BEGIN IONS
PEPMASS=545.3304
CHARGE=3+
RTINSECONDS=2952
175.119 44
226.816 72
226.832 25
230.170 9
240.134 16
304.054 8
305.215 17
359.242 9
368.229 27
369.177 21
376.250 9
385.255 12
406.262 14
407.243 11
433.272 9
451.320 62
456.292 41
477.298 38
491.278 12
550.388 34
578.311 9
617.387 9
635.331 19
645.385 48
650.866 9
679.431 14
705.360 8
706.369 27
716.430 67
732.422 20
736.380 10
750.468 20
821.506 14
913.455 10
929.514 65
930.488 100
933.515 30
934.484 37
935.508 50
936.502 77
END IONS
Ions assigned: 451.320 is y1; 550.388 is y2; 679.431 is y3; 750.468 is y4; 821.506 is y5; 406.262 is b1; 477.298 is b2; 645.385 is b4; 716.430 is b5; 240.134 is int APA; 369.177 is int PAAE; 305.215 is intact tag
Best match: [TMTpro]-TAPAAPAAEVK[TMTpro]
Assignment confidence: very high
Modifications: a TMTpro tag on the N-terminus and a TMTpro tag on K11
Calculated mass: 1632.9696 Da
Precursor error: -0.1 ppm
Bonds covered: 9 of 10
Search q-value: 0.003
Neutral mass: 1632.969 Da
Specificity: one end was not made by the enzyme
Order not fixed by the main ion series: P3-A4

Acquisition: Digested with trypsin. Data were collected on Orbitrap Fusion Lumos.